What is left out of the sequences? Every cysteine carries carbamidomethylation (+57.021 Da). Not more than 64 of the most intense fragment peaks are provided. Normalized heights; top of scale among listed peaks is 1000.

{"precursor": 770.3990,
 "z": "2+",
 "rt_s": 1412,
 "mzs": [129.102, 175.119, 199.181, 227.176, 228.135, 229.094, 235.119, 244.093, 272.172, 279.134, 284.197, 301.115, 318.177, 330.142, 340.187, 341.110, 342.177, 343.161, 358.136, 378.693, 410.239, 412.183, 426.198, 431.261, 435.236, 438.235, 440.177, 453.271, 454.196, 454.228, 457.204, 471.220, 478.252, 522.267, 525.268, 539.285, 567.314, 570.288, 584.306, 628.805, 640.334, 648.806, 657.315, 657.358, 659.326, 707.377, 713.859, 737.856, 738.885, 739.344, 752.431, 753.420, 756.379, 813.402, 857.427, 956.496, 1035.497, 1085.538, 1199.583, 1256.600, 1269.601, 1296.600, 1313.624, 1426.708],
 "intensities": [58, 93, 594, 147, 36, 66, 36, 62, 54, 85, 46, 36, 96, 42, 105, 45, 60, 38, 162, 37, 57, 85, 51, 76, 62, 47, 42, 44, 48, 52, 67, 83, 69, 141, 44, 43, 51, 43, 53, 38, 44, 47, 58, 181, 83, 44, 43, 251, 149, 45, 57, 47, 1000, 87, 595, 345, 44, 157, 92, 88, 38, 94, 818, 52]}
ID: IIGGNEVTPHSRPY
Conf.: 99%
Alternative assignments: none close
Elemental formula: C68H106N20O21; Calculated monoisotopic mass: 1538.7841 Da; Mass error: -0.5 ppm; Source protein: Granzyme A (GZMA, P12544); Location: 29-42; Species: Homo sapiens; Observed mass: 1538.783 Da; Residues the ladder does not order: P13-Y14
Identified fragments: 199.181: a2+; 227.176: b2+; 228.135: internal IGG; 229.094: internal GGN; 235.119: internal PH; 244.093: internal NE; 279.134: y2+; 284.197: b3+; 301.115: internal GNE; 342.177: internal IGGN; 343.161: internal NEV; 358.136: internal GGNE; 435.236: y3+; 438.235: b5-NH3+; 478.252: internal PHSR; 522.267: y4+; 584.306: b6+; 628.805: y11++; 648.806: y12-NH3++; 657.315: y12++; 659.326: y5+; 713.859: y13++; 756.379: y6+; 857.427: y7+; 956.496: y8+; 1085.538: y9+; 1199.583: y10+; 1256.600: y11+; 1296.600: y12-NH3+; 1313.624: y12+; 1426.708: y13+

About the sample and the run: The sample comes from Homo sapiens. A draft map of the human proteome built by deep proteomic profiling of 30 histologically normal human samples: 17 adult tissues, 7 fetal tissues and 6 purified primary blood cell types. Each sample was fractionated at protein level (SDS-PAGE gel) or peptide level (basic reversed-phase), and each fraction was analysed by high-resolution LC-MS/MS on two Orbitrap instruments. Conditions of this sample: clinical group: histologically normal; time: adult; material: natural killer cells; extract: basic reversed-phase peptide fractionation; method: basic reversed-phase fractionation, LTQ Orbitrap Elite; fraction: 09. Ion dissociation was performed by HCD.